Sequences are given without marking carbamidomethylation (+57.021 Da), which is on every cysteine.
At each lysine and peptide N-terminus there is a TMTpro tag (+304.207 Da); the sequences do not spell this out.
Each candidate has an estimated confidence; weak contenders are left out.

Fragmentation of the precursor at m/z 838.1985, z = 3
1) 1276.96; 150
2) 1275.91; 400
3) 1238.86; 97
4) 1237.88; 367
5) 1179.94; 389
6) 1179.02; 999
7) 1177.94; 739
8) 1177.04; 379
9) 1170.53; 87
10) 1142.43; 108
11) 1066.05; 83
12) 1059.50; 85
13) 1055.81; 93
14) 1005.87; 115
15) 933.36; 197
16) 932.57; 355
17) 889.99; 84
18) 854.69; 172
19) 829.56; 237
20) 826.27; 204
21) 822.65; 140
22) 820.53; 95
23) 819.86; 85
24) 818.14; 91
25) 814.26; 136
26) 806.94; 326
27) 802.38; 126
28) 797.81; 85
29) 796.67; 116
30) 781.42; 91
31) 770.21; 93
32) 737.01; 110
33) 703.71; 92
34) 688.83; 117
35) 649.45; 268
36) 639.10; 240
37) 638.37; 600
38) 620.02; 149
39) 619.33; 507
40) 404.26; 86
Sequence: VVGNMKPPKPTK [0.99]
PTMs: only the fixed ones
Elemental formula: C90[13C]28H202N20[15N]8O27S
Calculated mass: 2511.5717 Da
Explained intensity: 51%
From protein: Transcriptional repressor CTCF (CTCF, P49711)
Organism: Homo sapiens
Measured neutral mass: 2511.574 Da
Residues the ladder does not order: G3-M5, P8-K9, P10-K12
Assigned peaks: y5 1179.02 | y6²⁺ 638.37 | b6²⁺ 619.33 | y6 1275.91 | y5 iso1 1179.94 | b6 1237.88 | b9²⁺ 932.57 | y3 649.45 | y7²⁺ 854.69 | y6 iso1 1276.96 | y10²⁺ 1005.87 | b6 iso1 1238.86 | b1 404.26

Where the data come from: The analysed material came from Homo sapiens. Recorded for this sample: strain: HEK293A; material: cells; extract: streptavidin pulldown of biotinylated proteins; multiplexed conditions: Galphaq(Q209L)-TurboID, Galphaq(wild type)-TurboID, TurboID-CaaX control. Digest: trypsin. The peptide ions were fragmented by CID; the mass spectrometer was Orbitrap Fusion. Fragment m/z values are accurate only to about 0.5.